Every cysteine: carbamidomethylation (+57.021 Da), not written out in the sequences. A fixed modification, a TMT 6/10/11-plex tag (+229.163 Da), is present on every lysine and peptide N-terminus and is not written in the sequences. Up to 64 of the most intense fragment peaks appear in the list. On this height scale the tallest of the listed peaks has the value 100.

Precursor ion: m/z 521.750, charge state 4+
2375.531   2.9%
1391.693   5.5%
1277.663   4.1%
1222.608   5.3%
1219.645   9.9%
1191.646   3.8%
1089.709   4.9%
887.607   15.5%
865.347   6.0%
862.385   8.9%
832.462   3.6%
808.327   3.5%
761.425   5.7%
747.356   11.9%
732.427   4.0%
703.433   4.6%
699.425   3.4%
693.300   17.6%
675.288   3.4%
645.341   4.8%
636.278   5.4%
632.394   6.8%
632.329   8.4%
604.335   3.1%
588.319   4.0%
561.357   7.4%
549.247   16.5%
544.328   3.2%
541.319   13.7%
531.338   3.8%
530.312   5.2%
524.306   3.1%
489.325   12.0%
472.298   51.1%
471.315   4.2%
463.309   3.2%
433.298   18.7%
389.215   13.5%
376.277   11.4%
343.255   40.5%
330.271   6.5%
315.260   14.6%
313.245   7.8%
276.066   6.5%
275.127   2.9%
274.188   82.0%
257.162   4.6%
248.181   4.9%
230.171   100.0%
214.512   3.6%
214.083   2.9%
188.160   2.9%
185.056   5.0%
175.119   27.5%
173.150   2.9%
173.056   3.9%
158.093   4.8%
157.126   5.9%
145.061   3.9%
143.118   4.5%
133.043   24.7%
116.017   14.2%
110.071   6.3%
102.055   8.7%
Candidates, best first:
#1 IECDDKGDGSCDVR - high, 99%
Mods: only the fixed ones; Share of listed intensity explained: 72%; Measured neutral mass: 2082.971 Da
Assignments: 175.12 is y(1) | 274.19 is y(2) | 389.22 is y(3) | 549.25 is y(4) | 275.13 is y(4)++ | 636.28 is y(5) | 693.30 is y(6) | 808.33 is y(7) | 865.35 is y(8) | 1222.61 is y(9) | 343.26 is b(1) | 472.30 is b(2) | 632.33 is b(3) | 747.36 is b(4) | 862.39 is b(5) | 1219.65 is b(6) | 1391.69 is b(8) | 158.09 is y(1)-NH3 | 257.16 is y(2)-NH3 | 675.29 is y(6)-H2O | 315.26 is a(1) | 604.34 is a(3) | 1191.65 is a(6) | 145.06 is int GS | 173.06 is int GD | 276.07 is int CD | 530.31 is int DKG | 588.32 is int DDK | 645.34 is int DDKG | 102.06 is Imm-E | 133.04 is Imm-C(cam) | 230.17 is tag ion

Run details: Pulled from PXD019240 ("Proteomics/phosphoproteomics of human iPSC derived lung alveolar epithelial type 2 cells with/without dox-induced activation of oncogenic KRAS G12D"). Derived from Homo sapiens. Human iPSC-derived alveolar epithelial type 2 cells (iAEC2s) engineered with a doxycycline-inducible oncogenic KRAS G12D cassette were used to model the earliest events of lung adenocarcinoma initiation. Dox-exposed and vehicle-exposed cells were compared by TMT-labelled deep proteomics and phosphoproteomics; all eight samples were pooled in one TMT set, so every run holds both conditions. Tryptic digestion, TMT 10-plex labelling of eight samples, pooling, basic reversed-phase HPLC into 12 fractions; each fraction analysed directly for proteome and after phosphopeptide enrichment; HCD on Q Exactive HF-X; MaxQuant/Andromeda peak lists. Recorded for this sample: strain: iPSC line with NKX2-1 GFP and SFTPC tdTomato reporters; material: iPSC-derived alveolar epithelial type 2 cells; genotype: doxycycline-inducible KRAS G12D in AAVS1; extract: whole proteome; tmt mix: doxycycline vs vehicle. Peptides were produced with trypsin as the protease. Instrument of acquisition: Q Exactive HF-X. Fragment m/z values are singly charged equivalents where a charge could be assigned, and as recorded otherwise.